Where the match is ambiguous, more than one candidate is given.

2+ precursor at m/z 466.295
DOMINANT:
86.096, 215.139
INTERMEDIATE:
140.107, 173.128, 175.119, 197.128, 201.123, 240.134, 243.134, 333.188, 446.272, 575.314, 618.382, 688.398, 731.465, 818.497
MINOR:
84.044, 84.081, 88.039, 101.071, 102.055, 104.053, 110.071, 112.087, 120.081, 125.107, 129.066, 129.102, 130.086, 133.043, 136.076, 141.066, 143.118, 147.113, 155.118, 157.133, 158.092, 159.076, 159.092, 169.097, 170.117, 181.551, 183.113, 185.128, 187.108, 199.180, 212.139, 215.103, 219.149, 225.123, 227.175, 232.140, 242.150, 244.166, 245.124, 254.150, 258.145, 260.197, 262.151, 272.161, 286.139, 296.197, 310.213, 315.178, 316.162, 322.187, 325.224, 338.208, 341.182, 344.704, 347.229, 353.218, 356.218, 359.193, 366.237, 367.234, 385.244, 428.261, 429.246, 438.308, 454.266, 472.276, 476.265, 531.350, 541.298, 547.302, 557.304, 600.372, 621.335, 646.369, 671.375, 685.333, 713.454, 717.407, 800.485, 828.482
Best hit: LSISK[Propionyl]SLK
Confidence: 90%
PTMs: propionylation on K5
Formula: C42H78N10O13
Calculated monoisotopic mass: 930.5750 Da
Matched intensity: 41%
From protein: Caveolae-associated protein 1 (CAVIN1, Q6NZI2)
Species: Homo sapiens
Precursor neutral mass: 930.575 Da
Order not shown by the fragments: none
Assignments: y1+ at 147.113; y2+ at 260.197; y3+ at 347.229; y4+ at 531.350; y5+ at 618.382; y6+ at 731.465; y6++ at 366.237; y7+ at 818.497; b2+ at 201.123; y1-H2O+ at 129.102; y1-NH3+ at 130.086; y5-H2O+ at 600.372; y6-H2O+ at 713.454; y7-H2O+ at 800.485; b2-H2O+ at 183.113; b3-H2O+ at 296.197; a2+ at 173.128; internal-SK[Propionyl]S-H2O at 341.182; internal-SK[Propionyl]S at 359.193; internal-ISK[Propionyl]-H2O at 367.234; internal-ISK[Propionyl] at 385.244; internal-SISK[Propionyl] at 472.276; K-NH3 immonium at 84.081; L/I immonium at 86.096

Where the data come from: The study's record names Escherichia coli and Homo sapiens. Recorded for this sample: strain: A549; material: cells; treatment: no fixation; dose: 1 mM labeling reagent; time: 30 min labeling; medium: Ham's F-12K with 10% FBS. Digestion protease: trypsin. Tandem mass spectra were obtained on Orbitrap Eclipse by means of HCD fragmentation.